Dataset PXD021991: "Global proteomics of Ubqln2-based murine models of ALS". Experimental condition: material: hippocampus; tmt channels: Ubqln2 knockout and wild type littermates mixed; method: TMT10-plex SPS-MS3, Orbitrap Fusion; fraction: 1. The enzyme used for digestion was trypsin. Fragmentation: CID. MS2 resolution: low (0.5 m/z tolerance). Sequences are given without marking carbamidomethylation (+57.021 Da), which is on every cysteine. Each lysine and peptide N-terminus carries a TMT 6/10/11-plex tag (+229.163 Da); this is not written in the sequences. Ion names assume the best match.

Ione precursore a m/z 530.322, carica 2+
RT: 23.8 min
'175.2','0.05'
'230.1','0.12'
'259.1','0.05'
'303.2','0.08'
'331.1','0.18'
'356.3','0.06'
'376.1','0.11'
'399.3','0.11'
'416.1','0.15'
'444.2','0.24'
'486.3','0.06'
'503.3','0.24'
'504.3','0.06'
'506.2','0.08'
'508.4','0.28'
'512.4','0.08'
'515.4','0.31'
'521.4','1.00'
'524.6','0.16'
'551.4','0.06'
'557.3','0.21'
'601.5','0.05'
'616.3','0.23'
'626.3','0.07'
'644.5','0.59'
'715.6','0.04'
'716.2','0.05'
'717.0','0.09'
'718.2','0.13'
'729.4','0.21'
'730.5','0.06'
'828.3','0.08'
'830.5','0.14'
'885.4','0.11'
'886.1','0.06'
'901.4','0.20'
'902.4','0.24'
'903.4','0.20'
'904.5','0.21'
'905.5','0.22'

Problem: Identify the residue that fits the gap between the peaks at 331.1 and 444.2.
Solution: Here the gap is 113.1, a match for leucine or isoleucine (L/I) with its residue mass of 113.1.

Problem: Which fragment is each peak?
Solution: 175.2 y1 +R, 416.1 y4 +PSG, 503.3 y5 +S, 616.3 y6 +L, 729.4 y7 +L, 331.1 b1 +T, 444.2 b2 +L, 557.3 b3 +L, 644.5 b4 +S, 828.3 b6 +PS, 885.4 b7 +G, 486.3 y5-NH3, 356.3 y7-H2O^2+, 626.3 b4-H2O, 303.2 a1, 521.4 p-H2O^2+, 504.3 y5 M+1, 730.5 y7 M+1

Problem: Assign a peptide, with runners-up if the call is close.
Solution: TLLSPSGR
P(correct): 99%

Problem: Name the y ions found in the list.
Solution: y1, y4, y5, y6 and y7.

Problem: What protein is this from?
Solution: Cyclin-dependent kinase-like 5 (CDKL5, O76039, Homo sapiens), residues 540 to 547; it is shared, with other genes numbering 1.

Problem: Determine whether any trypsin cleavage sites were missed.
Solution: No.